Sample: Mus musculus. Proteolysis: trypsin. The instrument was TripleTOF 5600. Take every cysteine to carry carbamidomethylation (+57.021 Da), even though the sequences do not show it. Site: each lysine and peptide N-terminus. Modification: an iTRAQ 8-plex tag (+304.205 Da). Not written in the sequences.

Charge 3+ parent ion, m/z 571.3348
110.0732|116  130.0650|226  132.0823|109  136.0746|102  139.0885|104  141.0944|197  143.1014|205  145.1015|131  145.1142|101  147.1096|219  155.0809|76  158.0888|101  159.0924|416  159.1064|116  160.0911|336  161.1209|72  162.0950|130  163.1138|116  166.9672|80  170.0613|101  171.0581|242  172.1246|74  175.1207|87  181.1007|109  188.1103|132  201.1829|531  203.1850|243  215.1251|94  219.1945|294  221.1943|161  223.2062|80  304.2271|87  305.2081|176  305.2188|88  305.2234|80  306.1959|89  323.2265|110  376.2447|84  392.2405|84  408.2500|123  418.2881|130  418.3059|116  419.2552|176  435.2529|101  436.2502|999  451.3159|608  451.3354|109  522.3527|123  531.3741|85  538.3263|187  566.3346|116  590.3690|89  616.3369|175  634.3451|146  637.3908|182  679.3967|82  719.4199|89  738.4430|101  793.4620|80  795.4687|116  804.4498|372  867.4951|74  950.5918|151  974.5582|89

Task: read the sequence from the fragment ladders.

Since the precursor at m/z 571.3348 has charge 3+, its neutral mass is 1710.983 Da.

y ladder from the C-terminus, baseline water + proton = 19.018:
y1 451.3159: +432.2981 = K(+304.21)
y2 637.3908: +186.0749 = W
y3 738.4430: +101.0522 = T
y4 795.4687: +57.0257 = G
Interval from the last y ion to the full peptide (MH+): 916.52 = residues not identified by this step

b series, reading in from the N-terminus, initial value a proton (1.007):
b1 436.2502: +435.2429 = M with the terminal +304.21
b3 634.3451: +198.0949 = a gap that fits P + T (order open)
b5 804.4498: +170.1047 = a gap that fits A + V, or G + L/I (order open)
b7 974.5582: +170.1084 = a gap that fits A + V, or G + L/I (order open)
Between the last b ion and the whole peptide (MH+ - H2O): 719.42 = residues not identified by this step

b 804.4498 plus y 795.4687 differs from the neutral mass plus two protons by 113.08 = L/I

These steps get as far as M<gap 198.0949><gap 170.1047>LGTWK, leaving the gaps open. L is written for L/I.

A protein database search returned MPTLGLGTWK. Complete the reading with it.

198.0949 = PT (calculated 198.100)
170.1047 = LG (calculated 170.106)
Its calculated mass is 1710.995 Da, and the precursor gives 1710.983.

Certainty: 0.99
Fragment matches: {"imm(W)": 159.0924, "cleaved tag": 305.2081, "a1": 408.2500, "b1": 436.2502, "y1": 451.3159, "b3-H2O": 616.3369, "b3": 634.3451, "y2": 637.3908, "y3": 738.4430, "y4": 795.4687, "b5": 804.4498, "b7": 974.5582}